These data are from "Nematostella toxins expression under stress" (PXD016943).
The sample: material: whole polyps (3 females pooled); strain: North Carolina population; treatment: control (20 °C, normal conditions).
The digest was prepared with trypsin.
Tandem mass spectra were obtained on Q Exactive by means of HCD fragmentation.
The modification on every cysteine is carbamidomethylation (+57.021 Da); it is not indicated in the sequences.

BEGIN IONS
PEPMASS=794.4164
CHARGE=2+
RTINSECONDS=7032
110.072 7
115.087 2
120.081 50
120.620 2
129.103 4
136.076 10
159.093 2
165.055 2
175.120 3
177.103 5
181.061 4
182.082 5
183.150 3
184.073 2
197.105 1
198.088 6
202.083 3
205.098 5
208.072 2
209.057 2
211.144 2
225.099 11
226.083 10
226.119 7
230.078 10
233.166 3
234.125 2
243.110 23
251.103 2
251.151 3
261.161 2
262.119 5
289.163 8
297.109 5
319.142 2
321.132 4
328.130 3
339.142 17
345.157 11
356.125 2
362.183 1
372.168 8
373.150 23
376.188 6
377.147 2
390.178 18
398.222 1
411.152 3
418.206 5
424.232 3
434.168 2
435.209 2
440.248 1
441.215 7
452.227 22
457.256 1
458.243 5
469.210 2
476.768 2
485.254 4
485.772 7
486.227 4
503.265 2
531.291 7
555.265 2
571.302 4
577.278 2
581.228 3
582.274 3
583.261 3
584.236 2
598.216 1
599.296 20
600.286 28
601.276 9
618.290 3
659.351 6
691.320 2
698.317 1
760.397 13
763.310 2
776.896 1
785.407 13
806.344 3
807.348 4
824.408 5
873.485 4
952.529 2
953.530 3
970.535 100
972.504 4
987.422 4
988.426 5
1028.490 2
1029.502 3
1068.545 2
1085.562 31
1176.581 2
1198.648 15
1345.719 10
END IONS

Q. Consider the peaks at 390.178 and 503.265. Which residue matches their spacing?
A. The gap is 113.087, which matches leucine or isoleucine (L/I), residue mass 113.084.

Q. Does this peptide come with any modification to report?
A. None to report.

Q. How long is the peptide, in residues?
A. The peptide is 13 residues long.

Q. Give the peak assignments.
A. 175.120 [y1], 289.163 [y2], 418.206 [y3], 531.291 [y4], 659.351 [y5], 760.397 [y6], 873.485 [y7], 970.535 [y8], 485.772 [y8(2+)], 1085.562 [y9], 1198.648 [y10], 1345.719 [y11], 243.110 [b2], 390.178 [b3], 503.265 [b4], 618.290 [b5], 952.529 [y8-H2O], 476.768 [y8-H2O(2+)], 1068.545 [y9-NH3], 225.099 [b2-H2O], 226.083 [b2-NH3], 372.168 [b3-H2O], 373.150 [b3-NH3], 485.254 [b4-H2O], 600.286 [b5-H2O], 698.317 [b6-NH3], 362.183 [a3], 785.407 [prec-H2O(2+)], 183.150 [internal PL-CO], 211.144 [internal PL], 233.166 [internal FL-CO], 234.125 [internal NF-CO], 261.161 [internal FL], 262.119 [internal NF], 376.188 [internal FLD], 120.081 [Imm-F]

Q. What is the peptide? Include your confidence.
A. QNFLDPLTQLENR [99%]

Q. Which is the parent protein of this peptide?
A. Endophilin-A (NEMVEDRAFT_v1g194841, A7SYP4), residues 137 to 149.

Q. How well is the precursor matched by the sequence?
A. The calculated value is m/z 794.4099, and the resulting error is +8.2 ppm.

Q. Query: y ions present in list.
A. y1, y2, y3, y4, y5, y6, y7, y8, y9, y10 and y11.